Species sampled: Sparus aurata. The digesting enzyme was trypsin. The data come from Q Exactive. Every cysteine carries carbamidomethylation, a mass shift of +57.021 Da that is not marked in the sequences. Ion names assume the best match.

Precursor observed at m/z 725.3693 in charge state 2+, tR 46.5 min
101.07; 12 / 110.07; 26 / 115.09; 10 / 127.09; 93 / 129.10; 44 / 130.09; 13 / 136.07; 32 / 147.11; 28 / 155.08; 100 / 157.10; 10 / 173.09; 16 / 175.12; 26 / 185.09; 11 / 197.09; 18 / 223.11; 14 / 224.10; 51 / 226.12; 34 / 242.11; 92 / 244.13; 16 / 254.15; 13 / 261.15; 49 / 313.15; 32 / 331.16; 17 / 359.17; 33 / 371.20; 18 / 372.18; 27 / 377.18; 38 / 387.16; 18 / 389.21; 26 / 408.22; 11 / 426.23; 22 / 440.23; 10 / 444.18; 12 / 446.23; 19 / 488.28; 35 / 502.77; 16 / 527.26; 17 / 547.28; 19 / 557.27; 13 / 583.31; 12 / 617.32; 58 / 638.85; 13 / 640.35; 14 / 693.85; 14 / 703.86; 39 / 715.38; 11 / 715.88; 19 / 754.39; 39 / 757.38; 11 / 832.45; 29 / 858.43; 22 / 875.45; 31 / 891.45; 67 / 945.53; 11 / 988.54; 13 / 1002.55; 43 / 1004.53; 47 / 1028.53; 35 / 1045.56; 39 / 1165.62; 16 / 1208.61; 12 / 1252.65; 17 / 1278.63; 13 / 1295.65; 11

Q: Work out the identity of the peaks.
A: 101.07 imm. Q, 127.09 a2, 129.10 y1-H2O, 130.09 y1-NH3, 136.07 imm. Y, 147.11 y1, 155.08 b2, 224.10 b3-H2O, 242.11 b3, 387.16 b4-H2O, 444.18 b5-H2O, 557.27 b6-H2O, 858.43 y7-NH3, 875.45 y7, 988.54 y8, 1028.53 y9-NH3, 1045.56 y9, 1208.61 y10, 1278.63 y11-NH3, 1295.65 y11

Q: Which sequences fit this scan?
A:
1. GPSYGLSREVQEK, 99%

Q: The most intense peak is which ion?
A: The identity of the m/z 155.08 peak is b2: the first 2 residues (GP), charge 1+.

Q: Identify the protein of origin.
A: Transgelin (TAGLN3, A0A671TVC9), residues 5 to 17.